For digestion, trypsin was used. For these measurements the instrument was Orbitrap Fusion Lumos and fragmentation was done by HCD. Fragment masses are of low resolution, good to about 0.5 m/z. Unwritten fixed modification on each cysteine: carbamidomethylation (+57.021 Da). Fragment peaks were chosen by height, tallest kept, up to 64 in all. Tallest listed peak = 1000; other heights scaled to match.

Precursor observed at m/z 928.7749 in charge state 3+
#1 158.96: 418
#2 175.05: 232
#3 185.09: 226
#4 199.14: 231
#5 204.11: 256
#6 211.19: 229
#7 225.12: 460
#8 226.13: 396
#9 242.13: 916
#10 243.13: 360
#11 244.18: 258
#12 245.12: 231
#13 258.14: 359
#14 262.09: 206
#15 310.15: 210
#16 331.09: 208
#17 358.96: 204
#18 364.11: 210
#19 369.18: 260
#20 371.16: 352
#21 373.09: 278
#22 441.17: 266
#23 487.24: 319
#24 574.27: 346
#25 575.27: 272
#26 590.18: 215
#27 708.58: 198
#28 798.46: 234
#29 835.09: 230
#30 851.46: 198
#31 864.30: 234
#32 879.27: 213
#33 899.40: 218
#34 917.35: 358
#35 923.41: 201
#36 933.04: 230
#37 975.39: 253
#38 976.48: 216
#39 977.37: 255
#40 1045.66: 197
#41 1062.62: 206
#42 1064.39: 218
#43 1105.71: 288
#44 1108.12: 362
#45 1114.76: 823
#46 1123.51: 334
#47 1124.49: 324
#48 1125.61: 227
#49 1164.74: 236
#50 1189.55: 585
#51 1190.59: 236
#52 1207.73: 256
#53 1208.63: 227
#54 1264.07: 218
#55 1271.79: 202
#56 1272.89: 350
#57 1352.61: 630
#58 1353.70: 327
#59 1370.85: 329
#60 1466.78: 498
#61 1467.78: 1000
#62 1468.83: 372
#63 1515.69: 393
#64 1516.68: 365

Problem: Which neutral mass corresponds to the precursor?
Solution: It is 2783.303 Da, since (m/z − 1.00728) × 3 gives that value.

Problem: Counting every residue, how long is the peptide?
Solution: Residue count: 23.

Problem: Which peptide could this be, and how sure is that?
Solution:
1. LQESISDFYWYYSGKDVIEEQGK, 99%

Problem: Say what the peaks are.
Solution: 204.11 = y_2, 590.18 = y_5, 917.35 = y_8, 1045.66 = y_9, 1189.55 = y_11, 1352.61 = y_12, 1515.69 = y_13, 851.46 = y_14^2+, 933.04 = y_15^2+, 1064.39 = y_17^2+, 1207.73 = y_20^2+, 242.13 = b_2, 371.16 = b_3, 798.46 = b_12^2+, 899.40 = y_8-H2O, 225.12 = b_2-NH3, 441.17 = b_4-NH3, 158.96 = immonium W, 1190.59 = y_11 isotope, 1353.70 = y_12 isotope, 1516.68 = y_13 isotope

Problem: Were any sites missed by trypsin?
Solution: 1; cleavage was missed after K15.